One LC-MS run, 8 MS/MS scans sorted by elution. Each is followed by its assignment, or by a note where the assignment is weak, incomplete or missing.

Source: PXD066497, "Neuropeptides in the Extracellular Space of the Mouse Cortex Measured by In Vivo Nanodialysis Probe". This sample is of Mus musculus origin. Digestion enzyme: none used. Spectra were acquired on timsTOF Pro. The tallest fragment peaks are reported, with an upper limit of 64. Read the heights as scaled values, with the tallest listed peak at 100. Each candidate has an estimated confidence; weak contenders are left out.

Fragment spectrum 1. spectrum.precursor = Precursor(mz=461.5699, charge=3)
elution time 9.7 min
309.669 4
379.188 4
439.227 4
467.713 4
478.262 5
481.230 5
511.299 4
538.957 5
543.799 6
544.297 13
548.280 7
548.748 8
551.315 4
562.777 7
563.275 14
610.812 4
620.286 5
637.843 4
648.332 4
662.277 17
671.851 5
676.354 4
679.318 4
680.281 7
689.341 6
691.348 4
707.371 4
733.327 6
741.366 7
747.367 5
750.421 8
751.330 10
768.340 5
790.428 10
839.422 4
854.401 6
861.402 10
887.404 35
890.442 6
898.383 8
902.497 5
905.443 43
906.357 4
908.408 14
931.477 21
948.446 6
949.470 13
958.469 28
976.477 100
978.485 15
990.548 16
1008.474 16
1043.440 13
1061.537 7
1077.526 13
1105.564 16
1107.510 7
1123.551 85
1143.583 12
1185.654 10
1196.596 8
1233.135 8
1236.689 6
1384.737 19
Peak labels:
m/z 478.262: y4
m/z 707.371: y7
m/z 747.367: b7
m/z 905.443: b9
m/z 958.469: b10-H2O
m/z 976.477: b10
m/z 1123.551: b11
First choice: PKPHSEAGTAFIQ, probability 75%
Observed mass: 1381.688 Da

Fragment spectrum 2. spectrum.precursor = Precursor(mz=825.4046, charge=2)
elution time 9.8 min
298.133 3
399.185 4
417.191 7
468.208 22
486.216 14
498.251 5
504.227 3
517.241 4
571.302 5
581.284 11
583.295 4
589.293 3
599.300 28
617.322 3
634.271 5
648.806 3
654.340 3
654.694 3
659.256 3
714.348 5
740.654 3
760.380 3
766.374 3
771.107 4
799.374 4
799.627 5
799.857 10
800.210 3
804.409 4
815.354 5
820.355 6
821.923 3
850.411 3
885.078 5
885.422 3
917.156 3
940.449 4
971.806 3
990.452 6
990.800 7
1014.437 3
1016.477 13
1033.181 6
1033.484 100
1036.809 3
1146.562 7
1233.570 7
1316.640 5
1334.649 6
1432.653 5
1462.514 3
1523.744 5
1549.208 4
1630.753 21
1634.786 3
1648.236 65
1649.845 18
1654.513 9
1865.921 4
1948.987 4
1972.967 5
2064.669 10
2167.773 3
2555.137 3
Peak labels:
m/z 298.133: b3-H2O
m/z 399.185: b4-H2O
m/z 417.191: b4
m/z 486.216: b5-H2O
m/z 504.227: b5
m/z 517.241: y10²⁺
m/z 599.300: b6-H2O
m/z 617.322: b6
m/z 714.348: b7
m/z 1016.477: y10-NH3
m/z 1033.484: y10
m/z 1146.562: y11
m/z 1316.640: y13-H2O
m/z 1334.649: y13
First choice: DTVTSIPSSRTEATQG, probability 90%
Source protein: Microtubule-associated protein 1A (Map1a, Q9QYR6) | Residues: 869-884 | Observed mass: 1648.795 Da

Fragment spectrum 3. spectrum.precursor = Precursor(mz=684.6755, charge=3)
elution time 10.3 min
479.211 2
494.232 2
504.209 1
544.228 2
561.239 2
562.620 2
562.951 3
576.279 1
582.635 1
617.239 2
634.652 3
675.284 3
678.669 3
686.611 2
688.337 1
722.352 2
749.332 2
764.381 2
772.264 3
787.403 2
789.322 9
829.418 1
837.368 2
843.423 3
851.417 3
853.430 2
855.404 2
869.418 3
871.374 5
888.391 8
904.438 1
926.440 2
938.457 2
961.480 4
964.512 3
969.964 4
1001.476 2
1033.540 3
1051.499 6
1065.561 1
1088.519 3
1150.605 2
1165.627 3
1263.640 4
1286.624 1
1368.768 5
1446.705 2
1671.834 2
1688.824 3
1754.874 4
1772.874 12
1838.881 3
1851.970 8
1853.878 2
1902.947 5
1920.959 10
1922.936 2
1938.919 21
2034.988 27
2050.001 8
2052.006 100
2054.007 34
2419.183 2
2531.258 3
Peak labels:
m/z 479.211: b4
m/z 561.239: y5
m/z 675.284: y6
m/z 678.669: prec-H2O³⁺
m/z 787.403: y15²⁺
m/z 789.322: y7
m/z 843.423: b16²⁺
m/z 888.391: y8
m/z 926.440: y17²⁺
m/z 964.512: b9
m/z 969.964: y18²⁺
m/z 1001.476: y9
m/z 1688.824: y16
m/z 1754.874: b17-H2O
m/z 1772.874: b17
m/z 1938.919: y18
m/z 2052.006: prec
First choice: ISYDKAASKSIVNNGHSFN, probability 99%
Observed mass: 2051.005 Da

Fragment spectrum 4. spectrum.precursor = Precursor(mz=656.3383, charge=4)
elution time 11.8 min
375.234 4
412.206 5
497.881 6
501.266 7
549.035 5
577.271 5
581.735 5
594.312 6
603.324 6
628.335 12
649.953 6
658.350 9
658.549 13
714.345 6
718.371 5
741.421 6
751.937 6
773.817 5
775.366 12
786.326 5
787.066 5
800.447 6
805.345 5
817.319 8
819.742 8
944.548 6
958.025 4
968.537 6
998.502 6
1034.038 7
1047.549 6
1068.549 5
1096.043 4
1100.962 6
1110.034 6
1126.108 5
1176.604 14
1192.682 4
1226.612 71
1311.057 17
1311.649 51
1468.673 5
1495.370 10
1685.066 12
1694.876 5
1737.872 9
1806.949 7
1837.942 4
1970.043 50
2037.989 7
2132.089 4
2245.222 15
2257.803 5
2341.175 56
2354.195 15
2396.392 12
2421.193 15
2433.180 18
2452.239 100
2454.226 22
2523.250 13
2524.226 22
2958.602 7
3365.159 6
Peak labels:
m/z 628.335: y5
m/z 741.421: y6
m/z 1226.612: y20²⁺
m/z 2523.250: y21
First choice: VAPSKAREYSKEGWEYLKEHSK, probability 60%
Observed mass: 2621.324 Da

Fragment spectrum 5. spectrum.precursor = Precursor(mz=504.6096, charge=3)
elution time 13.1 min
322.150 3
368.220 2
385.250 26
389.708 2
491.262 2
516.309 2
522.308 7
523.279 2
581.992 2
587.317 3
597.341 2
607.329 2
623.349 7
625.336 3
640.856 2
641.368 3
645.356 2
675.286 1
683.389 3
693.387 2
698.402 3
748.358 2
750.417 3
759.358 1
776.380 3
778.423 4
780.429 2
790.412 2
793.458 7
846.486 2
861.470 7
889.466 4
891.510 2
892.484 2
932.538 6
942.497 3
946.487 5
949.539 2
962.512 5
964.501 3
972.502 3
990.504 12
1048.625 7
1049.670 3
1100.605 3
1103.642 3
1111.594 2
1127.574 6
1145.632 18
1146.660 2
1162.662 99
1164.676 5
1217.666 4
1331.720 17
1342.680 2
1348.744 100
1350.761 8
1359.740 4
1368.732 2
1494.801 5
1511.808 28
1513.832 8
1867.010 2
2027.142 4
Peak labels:
m/z 322.150: a2
m/z 368.220: y3-NH3
m/z 385.250: y3
m/z 516.309: y9-NH3²⁺
m/z 522.308: y4
m/z 623.349: y5
m/z 759.358: b6-NH3
m/z 776.380: b6
m/z 793.458: y7
m/z 889.466: b7
m/z 932.538: y8-NH3
m/z 962.512: a8
m/z 972.502: b8-H2O
m/z 990.504: b8
m/z 1048.625: y9
m/z 1127.574: b9
m/z 1145.632: y10-NH3
m/z 1162.662: y10
m/z 1331.720: y11-NH3
m/z 1348.744: y11
m/z 1511.808: prec
First choice: YWNVRGLTHPIR, probability 99%
Source protein: Glutathione S-transferase Mu 1 (Gstm1, P10649) | Residues: 7-18 | Observed mass: 1510.807 Da

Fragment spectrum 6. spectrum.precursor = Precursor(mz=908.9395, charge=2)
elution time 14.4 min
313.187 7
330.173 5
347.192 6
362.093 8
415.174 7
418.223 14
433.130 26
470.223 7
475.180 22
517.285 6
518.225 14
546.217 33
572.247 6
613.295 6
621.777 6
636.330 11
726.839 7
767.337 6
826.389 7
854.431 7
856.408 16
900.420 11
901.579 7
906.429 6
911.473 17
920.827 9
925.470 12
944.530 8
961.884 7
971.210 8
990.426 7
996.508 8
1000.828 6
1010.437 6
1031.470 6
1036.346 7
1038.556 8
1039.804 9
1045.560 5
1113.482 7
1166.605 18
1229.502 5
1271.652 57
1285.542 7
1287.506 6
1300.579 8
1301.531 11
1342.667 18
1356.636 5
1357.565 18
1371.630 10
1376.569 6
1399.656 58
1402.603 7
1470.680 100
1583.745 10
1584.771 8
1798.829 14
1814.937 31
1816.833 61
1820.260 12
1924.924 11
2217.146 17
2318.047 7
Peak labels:
m/z 313.187: internal AIQ
m/z 347.192: y3
m/z 418.223: y4
m/z 475.180: b4
m/z 517.285: y5
m/z 518.225: a5
m/z 546.217: b5
m/z 613.295: internal PETER
m/z 636.330: y12²⁺
m/z 726.839: b14-H2O²⁺
m/z 856.408: b16²⁺
m/z 900.420: prec-NH3²⁺
m/z 944.530: y9
m/z 1045.560: y10
m/z 1271.652: y12
m/z 1300.579: b12
m/z 1342.667: y13
m/z 1399.656: b13
m/z 1470.680: b14
m/z 1583.745: b15
First choice: IDMDAPETERAAVAIQS, probability 99%
Observed mass: 1815.864 Da

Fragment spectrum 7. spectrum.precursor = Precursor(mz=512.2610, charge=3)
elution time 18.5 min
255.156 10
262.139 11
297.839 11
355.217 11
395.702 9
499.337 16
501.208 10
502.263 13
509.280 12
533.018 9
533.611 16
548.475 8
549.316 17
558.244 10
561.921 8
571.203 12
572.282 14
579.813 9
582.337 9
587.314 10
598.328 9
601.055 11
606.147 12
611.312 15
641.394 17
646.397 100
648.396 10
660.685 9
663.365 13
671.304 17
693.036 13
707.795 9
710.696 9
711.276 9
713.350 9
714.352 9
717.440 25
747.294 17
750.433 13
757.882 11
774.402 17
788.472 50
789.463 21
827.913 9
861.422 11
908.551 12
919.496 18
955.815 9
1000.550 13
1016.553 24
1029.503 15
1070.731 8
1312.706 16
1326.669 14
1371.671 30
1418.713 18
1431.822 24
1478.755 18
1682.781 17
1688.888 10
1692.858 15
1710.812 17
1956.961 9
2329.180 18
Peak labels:
m/z 646.397: y5
m/z 717.440: y6
m/z 747.294: b6
m/z 788.472: y7
m/z 919.496: y8
m/z 1016.553: y9
First choice: PEEYPMAAPKVRF, probability 90%
Source protein: Ubiquitin-conjugating enzyme E2 N (Ube2n, P61089) | Residues: 59-71 | Observed mass: 1533.761 Da

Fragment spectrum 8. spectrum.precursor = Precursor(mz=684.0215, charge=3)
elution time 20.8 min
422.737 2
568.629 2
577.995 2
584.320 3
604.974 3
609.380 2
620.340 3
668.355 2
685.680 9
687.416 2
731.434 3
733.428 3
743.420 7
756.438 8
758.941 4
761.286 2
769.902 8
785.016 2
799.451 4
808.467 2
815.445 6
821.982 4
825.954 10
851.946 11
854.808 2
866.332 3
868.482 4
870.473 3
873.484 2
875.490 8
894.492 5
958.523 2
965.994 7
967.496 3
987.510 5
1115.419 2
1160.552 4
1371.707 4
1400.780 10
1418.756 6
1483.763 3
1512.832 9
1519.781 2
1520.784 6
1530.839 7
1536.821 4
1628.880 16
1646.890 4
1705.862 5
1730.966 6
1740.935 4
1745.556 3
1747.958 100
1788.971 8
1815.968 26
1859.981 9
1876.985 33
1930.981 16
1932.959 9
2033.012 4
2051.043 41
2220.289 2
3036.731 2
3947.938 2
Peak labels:
m/z 825.954: y14²⁺
m/z 851.946: b14²⁺
m/z 965.994: b16²⁺
m/z 987.510: y8
m/z 1519.781: y13-H2O
m/z 1520.784: y13-NH3
m/z 1730.966: y15-NH3
m/z 1747.958: y15
m/z 1815.968: b15
m/z 1859.981: y16-NH3
m/z 1876.985: y16
m/z 1930.981: b16
First choice: [Acetyl]-MEPLSHRGLPRLSWIDT, probability 90%
Source protein: Active breakpoint cluster region-related protein (Abr, Q5SSL4) | Residues: 1-17 | Observed mass: 2049.043 Da